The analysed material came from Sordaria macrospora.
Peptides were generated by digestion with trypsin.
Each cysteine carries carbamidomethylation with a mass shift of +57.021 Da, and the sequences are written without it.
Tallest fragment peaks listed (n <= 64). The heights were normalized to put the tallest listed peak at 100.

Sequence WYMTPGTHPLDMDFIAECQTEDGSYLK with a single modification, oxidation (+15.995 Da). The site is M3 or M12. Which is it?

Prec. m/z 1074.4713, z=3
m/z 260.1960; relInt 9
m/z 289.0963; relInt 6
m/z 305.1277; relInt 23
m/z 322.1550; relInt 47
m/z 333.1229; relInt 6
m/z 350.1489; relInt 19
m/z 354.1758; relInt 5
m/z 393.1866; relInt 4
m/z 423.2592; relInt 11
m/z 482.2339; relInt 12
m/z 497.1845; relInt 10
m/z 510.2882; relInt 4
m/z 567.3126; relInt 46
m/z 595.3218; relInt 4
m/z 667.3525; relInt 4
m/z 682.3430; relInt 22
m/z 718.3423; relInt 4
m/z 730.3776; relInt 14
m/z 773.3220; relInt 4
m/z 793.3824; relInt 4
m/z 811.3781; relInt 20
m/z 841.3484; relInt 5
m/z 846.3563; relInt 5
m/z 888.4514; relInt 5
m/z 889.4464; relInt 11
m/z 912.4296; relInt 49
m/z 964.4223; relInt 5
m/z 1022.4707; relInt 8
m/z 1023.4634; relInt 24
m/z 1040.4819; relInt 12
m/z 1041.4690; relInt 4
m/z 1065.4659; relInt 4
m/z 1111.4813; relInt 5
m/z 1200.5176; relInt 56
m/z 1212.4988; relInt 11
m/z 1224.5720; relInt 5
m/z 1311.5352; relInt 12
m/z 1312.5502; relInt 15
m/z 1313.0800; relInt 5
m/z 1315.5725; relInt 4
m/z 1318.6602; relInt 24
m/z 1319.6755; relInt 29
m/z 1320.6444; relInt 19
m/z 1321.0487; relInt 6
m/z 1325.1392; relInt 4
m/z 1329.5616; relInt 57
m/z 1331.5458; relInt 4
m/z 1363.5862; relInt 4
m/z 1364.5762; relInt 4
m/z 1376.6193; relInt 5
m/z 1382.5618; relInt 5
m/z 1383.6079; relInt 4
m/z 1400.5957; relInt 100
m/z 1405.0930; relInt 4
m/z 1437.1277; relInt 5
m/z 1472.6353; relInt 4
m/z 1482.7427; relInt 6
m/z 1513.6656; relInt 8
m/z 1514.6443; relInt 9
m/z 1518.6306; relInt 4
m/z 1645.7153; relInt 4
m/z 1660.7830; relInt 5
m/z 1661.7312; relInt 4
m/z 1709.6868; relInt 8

What is seen for b3+ at 497.1845 and b11+ at 1315.5725 fits M3 and does not fit M12. The residue carrying it is M3: WYM(ox)TPGTHPLDMDFIAECQTEDGSYLK.

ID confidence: 98%
Ions assigned: [(260.1960, "y2+"), (289.0963, "internal-CQ"), (322.1550, "a2+"), (350.1489, "b2+"), (393.1866, "internal-PGTH"), (423.2592, "y3+"), (497.1845, "b3+"), (510.2882, "y4+"), (567.3126, "y5+"), (682.3430, "y6+"), (811.3781, "y7+"), (912.4296, "y8+"), (1022.4707, "y9-H2O+"), (1023.4634, "y9-NH3+"), (1040.4819, "y9+"), (1200.5176, "y10+"), (1315.5725, "b11+"), (1329.5616, "y11+"), (1400.5957, "y12+")]